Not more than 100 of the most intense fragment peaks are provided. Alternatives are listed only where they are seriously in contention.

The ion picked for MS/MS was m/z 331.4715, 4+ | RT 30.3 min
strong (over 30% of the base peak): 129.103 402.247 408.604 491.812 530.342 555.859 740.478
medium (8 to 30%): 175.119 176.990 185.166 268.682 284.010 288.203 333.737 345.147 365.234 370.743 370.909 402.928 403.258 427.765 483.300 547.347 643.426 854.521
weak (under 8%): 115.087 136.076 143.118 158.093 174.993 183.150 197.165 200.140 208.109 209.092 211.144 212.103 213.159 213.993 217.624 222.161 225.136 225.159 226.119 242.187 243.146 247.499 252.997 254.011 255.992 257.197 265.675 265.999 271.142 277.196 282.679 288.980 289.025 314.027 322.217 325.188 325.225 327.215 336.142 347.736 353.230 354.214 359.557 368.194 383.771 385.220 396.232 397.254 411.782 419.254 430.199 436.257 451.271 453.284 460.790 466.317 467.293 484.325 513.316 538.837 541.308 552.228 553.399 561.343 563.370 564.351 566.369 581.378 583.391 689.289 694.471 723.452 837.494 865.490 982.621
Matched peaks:
175.119  y1+ +R
288.203  y2+ +L
402.247  y3+ +N
530.342  y4+ +K
265.675  y4++
643.426  y5+ +L
322.217  y5++
740.478  y6+ +P
370.743  y6++
247.499  y6+++
854.521  y7+ +N
427.765  y7++
982.621  y8+ +K
491.812  y8++
555.859  y9++ +K
370.909  y9+++
408.604  y10+++ +L
213.159  b2+ +VL
583.391  b5+ +KKN
158.093  y1-NH3+
385.220  y3-NH3+
513.316  y4-NH3+
723.452  y6-NH3+
837.494  y7-NH3+
419.254  y7-NH3++
483.300  y8-NH3++
547.347  y9-NH3++
566.369  b5-NH3+
185.166  a2+
327.215  precursor-NH3++++
183.150  internal PL-CO
211.144  internal PL
212.103  internal NP
242.187  internal LK
243.146  internal KN
257.197  internal KK
325.188  internal NPL
453.284  internal KNPL
484.325  internal LKKN
Candidates, best first:
1. VLKKNPLKNLR: 0.99
Mods: none; Molecular formula: C60H111N19O14; Monoisotopic mass: 1321.8558 Da; Explained intensity: 60%; Protein's organism: Homo sapiens; Precursor neutral mass: 1321.857 Da; Order not fixed by the main ion series: none

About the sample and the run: The sample is from Homo sapiens. Proteins were proteolysed with trypsin. Fragmented using HCD.